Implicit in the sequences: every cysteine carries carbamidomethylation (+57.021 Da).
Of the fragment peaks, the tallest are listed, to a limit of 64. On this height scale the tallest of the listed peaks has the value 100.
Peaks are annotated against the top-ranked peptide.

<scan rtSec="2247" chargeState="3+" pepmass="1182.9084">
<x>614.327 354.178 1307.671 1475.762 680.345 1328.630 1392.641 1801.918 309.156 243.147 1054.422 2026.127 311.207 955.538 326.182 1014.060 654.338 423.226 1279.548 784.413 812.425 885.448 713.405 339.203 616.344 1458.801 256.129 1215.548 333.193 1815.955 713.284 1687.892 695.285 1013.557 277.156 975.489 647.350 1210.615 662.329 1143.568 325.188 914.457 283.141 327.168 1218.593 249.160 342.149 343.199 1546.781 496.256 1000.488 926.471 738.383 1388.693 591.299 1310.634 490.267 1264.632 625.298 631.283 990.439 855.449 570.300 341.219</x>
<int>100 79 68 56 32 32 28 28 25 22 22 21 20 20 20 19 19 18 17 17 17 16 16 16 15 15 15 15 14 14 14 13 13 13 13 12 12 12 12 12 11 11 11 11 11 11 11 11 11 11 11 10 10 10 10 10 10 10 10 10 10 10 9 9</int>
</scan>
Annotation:
256.129,int(PGT)
283.141,int(QPG)
327.168,int(PGTA)
333.193,y2
339.203,int(PGAI)
342.149,int(PPM[+15.9949])
354.178,int(PGAQ)
423.226,int(PPID)
496.256,y3
625.298,y4
654.338,y10++
695.285,b6-H2O
713.284,b6
738.383,y5
885.448,y6
990.439,b9-CH4SO
1000.488,y7
1054.422,b9
1210.615,y9
1215.548,b12-CH4SO
1279.548,b12
1307.671,y10
1328.630,b13-CH4SO
1392.641,b13
1475.762,y12
1546.781,y13
1801.918,y16
Suggested sequence: PEHTM[+15.9949]TPPM[+15.9949]PGAIPGAQPGTAPAPPIDFLEYWK
Chance of being right: 0.90
Monoisotopic mass: 3545.6999 Da; Matched intensity: 48%; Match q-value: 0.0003; Protein match: Uncharacterized protein (NITMOv2_3628, A0A0K2GGD6); Organism: Nitrospira moscoviensis; Residues whose order the peaks leave open: P1-T6, P7-M9, P10-A12, P14-Q17, P18-T20, P22-A23, P25-I26, W32-K33

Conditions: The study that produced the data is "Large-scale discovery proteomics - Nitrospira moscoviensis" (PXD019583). The sample was obtained from Nitrospira moscoviensis. Experimental condition: strain: M-1; genome: NZ_CP011801.1; material: cells; medium: NOB mineral salts medium with nitrite; setting: membrane bioreactor, steady state; extract: membrane protein fraction (DDM solubilised). For digestion, trypsin was used. Acquired on Q Exactive.